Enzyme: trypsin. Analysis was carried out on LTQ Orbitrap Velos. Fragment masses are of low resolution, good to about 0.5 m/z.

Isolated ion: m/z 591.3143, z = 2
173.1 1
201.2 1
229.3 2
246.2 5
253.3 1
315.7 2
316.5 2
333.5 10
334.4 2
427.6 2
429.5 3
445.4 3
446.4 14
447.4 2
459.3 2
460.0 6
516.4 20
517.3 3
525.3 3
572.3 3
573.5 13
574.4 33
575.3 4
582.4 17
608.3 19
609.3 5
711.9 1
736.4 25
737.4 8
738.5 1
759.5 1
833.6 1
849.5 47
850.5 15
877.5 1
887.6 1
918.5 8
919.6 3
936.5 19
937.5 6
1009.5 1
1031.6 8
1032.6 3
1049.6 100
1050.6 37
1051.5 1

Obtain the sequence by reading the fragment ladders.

The uncharged mass of the precursor at m/z 591.3143 (2+) is 1180.614 Da.

We read the y series from the C-terminus, starting from water plus a proton (19.018):
y2 246.2: +227.2 = maybe A + R, or K/Q + V, or L/I + N; order not shown
y4 446.4: +200.2 = maybe A + E, or C + P, or L/I + S, or T + V; order not shown
y5 574.4: +128.0 = K/Q
y6 737.4: +163.0 = Y
y7 850.5: +113.1 = L/I
From the last y ion up to MH+: 331.1 = a gap, left open

b series (read from the N-terminus; start 1.007, a proton):
b 445.4: +444.4 = a gap, left open
b 608.3: +162.9 = Y
b 736.4: +128.1 = K/Q
b 849.5: +113.1 = L/I
b 936.5: +87.0 = S
b 1049.6: +113.1 = L/I
From: last b ion; to: whole peptide (MH+ - H2O); difference: 114.0 = N

From these steps alone: {331.1}LY(K/Q)LSLN. L = Leu or Ile.

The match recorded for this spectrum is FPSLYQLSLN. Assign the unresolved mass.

- FPS: calculated 331.153, observed 331.1
Total: 1180.613 Da calculated, 1180.614 Da from the precursor.

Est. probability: 0.99
Annotation: 246.2 -> y2, 445.4 -> b4, 446.4 -> y4, 447.4 -> y4 isotope, 574.4 -> y5, 575.3 -> y5 isotope, 582.4 -> prec-H2O++, 608.3 -> b5, 609.3 -> b5 isotope, 736.4 -> b6, 737.4 -> y6, 738.5 -> y6 isotope, 849.5 -> b7, 850.5 -> y7, 918.5 -> b8-H2O, 936.5 -> b8, 1031.6 -> b9-H2O, 1049.6 -> b9, 1050.6 -> b9 isotope